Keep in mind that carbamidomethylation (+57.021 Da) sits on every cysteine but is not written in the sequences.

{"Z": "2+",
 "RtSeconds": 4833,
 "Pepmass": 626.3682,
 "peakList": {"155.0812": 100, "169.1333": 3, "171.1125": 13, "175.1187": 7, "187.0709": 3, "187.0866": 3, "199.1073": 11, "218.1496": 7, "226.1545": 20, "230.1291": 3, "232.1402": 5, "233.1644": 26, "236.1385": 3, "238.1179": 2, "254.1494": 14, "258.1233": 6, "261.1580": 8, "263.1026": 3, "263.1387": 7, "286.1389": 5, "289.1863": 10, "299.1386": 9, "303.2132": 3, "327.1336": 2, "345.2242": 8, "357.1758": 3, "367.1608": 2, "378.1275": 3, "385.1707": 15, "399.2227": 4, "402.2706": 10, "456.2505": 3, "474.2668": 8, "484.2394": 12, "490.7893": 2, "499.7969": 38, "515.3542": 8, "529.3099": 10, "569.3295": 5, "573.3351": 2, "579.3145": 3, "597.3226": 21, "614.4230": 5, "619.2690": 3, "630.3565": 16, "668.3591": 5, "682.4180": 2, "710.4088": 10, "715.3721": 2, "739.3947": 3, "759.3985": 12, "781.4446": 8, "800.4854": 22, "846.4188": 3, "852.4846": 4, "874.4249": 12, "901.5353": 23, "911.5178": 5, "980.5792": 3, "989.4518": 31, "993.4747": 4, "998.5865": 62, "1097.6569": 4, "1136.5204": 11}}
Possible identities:
  GPVPTGEVLIAAK: 99%
Modifications: none | Molecular formula: C57H98N14O17 | Monoisotopic mass: 1250.7234 Da | Matched intensity: 61% | Cleavages seen: 9 of 12 | Protein's organism: Ruegeria pomeroyi | Residues whose order the peaks leave open: G1-P2, G6-E7, A12-K13
Fragment matches: 218.15 = y2 +AK | 289.19 = y3 +A | 402.27 = y4 +I | 515.35 = y5 +L | 614.42 = y6 +V | 800.49 = y8 +GE | 901.54 = y9 +T | 998.59 = y10 +P | 499.80 = y10++ | 1097.66 = y11 +V | 155.08 = b2 +GP | 254.15 = b3 +V | 980.58 = y10-H2O | 490.79 = y10-H2O++ | 236.14 = b3-H2O | 226.15 = a3 | 171.11 = int PT-CO | 187.07 = int GE | 199.11 = int PT | 286.14 = int GEV | 385.17 = int PTGE | 399.22 = int GEVL | 484.24 = int PTGEV | 597.32 = int PTGEVL
Probable co-eluting peptide: IFDDEGVEIGR (2+), giving 175.12 = y1 | 232.14 = y2 | 261.16 = b2 | 345.22 = y3 | 474.27 = y4 | 573.34 = y5 | 630.36 = y6 | 759.40 = y7 | 874.42 = y8 | 989.45 = y9 | 1136.52 = y10

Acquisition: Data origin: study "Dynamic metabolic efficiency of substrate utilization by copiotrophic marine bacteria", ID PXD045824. Species in the dataset: Alteromonas macleodii and Ruegeria pomeroyi DSS-3. The sample: strain: DSS-3; material: cells; medium: acetate. Cleavage enzyme: trypsin. Tandem mass spectra were obtained on Orbitrap Fusion.